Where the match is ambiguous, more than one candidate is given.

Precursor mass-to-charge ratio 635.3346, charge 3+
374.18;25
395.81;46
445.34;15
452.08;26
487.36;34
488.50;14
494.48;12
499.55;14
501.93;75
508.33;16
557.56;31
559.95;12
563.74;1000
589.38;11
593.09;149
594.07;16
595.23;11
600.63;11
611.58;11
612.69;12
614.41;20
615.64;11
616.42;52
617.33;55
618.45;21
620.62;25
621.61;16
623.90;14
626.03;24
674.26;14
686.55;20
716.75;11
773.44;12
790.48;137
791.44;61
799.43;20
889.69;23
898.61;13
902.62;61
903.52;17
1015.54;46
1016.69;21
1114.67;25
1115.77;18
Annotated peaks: 374.18 is y3 +AKR; 487.36 is y4 +L; 616.42 is y5 +E; 790.48 is y6 +C(+71.04); 395.81 is y6++; 889.69 is y7 +V; 501.93 is y8++ +L; 563.74 is y14+++; 1015.54 is b9; 1114.67 is b10 +V; 488.50 is y4 isotope; 791.44 is y6 isotope; 1016.69 is b9 isotope; 1115.77 is b10 isotope
Leading candidate: TDTRAEIDLVC(+71.04)ELAKR 0.40
Measured neutral mass: 1902.982 Da

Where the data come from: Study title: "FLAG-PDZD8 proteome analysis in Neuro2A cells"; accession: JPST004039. Sample from Mus musculus. Experimental condition: strain: Neuro2A; material: cells; extract: anti-FLAG immunoprecipitate. Protein cleavage by trypsin. The spectra were recorded on LTQ Orbitrap. The fragment scans are low resolution (about ±0.5 m/z).